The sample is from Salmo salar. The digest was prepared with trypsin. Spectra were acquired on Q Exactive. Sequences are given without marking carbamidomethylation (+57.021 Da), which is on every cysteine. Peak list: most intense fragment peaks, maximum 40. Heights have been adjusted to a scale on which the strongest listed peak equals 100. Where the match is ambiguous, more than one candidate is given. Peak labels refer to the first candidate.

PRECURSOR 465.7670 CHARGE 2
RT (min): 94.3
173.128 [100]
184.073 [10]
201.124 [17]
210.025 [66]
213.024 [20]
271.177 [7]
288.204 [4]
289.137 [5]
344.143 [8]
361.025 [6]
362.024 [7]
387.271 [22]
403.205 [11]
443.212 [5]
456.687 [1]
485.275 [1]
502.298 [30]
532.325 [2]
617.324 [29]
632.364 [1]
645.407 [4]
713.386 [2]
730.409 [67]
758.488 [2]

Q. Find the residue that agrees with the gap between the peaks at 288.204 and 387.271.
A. The gap amounts to 99.067; the matching residue is valine (V) at residue mass 99.068.

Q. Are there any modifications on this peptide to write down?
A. No reportable modification.

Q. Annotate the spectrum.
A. {"y2": 288.20, "y3": 387.27, "y4": 502.30, "y5": 617.32, "y6": 730.41, "b2": 201.12, "y2-17": 271.18, "y4-17": 485.28, "y6-17": 713.39, "a2": 173.13, "LDD internal": 344.14, "LDDV internal": 443.21}

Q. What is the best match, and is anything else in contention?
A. SILDDVLR (confidence 99%)

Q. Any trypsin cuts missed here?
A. No.

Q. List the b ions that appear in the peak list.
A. b2.

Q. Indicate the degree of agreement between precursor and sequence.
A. The mass error is +1.3 ppm, as the calculated m/z is 465.7664.

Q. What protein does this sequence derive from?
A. Fibrinogen gamma chain (fgg, A0A1S3RF10), residues 107 to 114; it is shared, with other genes numbering 2.